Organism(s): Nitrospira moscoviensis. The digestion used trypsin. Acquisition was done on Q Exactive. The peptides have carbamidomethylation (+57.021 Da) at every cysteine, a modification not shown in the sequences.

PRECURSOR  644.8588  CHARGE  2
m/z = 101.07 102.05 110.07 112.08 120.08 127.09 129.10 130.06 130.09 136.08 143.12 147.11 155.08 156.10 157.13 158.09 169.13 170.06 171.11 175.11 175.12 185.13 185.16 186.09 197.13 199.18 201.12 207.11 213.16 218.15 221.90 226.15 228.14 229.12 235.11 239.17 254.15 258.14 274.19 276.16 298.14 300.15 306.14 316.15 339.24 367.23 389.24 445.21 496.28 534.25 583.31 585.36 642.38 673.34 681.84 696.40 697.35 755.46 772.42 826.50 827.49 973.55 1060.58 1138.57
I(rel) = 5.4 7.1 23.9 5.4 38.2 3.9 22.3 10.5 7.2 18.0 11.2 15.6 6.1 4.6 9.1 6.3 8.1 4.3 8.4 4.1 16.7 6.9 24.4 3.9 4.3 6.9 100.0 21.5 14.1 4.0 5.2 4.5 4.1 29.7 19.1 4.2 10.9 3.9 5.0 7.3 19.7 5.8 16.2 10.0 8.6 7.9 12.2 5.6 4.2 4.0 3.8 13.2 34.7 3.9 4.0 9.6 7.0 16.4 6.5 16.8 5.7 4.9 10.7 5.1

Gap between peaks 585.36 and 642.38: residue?
gap=57.02; residue=glycine (G); residue mass=57.02

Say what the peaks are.
147.11 -> y1, 276.16 -> y2, 389.24 -> y3, 585.36 -> y5, 642.38 -> y6, 755.46 -> y7, 826.50 -> y8, 973.55 -> y9, 229.12 -> b2, 316.15 -> b3, 534.25 -> b5, 129.10 -> y1-H2O, 130.09 -> y1-NH3, 258.14 -> y2-H2O, 298.14 -> b3-H2O, 445.21 -> b4-H2O, 201.12 -> a2, 127.09 -> internal-GP-CO, 143.12 -> internal-LG-CO, 155.08 -> internal-GP, 157.13 -> internal-AL-CO, 169.13 -> internal-PV-CO, 171.11 -> internal-LG, 185.13 -> internal-AL, 185.16 -> internal-VL-CO, 197.13 -> internal-PV, 207.11 -> internal-SF-CO, 213.16 -> internal-VL, 235.11 -> internal-SF, 254.15 -> internal-GPV, 306.14 -> internal-SFA, 367.23 -> internal-LGPV, 102.05 -> immonium E, 120.08 -> immonium F

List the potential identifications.
DISFALGPVLEK, probability 99%

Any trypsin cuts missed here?
Missed sites: 0.

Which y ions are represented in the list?
y1, y2, y3, y5, y6, y7, y8 and y9.

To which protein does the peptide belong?
Sulfide-quinone reductase (sqr, A0A0K2GHC5), residues 57 to 68.